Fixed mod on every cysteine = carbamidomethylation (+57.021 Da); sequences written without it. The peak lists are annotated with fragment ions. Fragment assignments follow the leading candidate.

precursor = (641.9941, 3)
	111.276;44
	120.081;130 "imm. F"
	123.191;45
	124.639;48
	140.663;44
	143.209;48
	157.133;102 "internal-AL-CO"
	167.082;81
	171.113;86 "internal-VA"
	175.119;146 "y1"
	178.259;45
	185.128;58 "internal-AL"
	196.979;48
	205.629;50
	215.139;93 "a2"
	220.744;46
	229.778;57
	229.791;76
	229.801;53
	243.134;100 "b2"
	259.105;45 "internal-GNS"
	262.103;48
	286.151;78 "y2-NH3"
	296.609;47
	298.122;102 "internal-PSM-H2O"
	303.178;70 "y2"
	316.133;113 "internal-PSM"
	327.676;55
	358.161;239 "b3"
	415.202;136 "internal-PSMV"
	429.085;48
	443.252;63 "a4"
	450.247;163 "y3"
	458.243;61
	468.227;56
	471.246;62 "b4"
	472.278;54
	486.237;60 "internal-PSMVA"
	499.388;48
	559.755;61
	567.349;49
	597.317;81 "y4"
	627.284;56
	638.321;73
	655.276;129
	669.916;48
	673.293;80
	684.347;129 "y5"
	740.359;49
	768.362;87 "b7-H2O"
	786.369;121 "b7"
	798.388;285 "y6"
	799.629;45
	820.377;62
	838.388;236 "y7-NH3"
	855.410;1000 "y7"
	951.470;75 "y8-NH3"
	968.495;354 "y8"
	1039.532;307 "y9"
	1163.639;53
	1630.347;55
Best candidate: IEDLPSMVALGNSFFQR
Reliability: 0.99
Calculated monoisotopic mass: 1922.9560 Da
Mass error: +2.3 ppm
Share of listed intensity explained: 71%
Observed mass: 1922.960 Da
Residues the ladder does not order: I1-E2, P5-M7

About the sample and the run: Digest: trypsin. Instrument for these spectra: Q Exactive.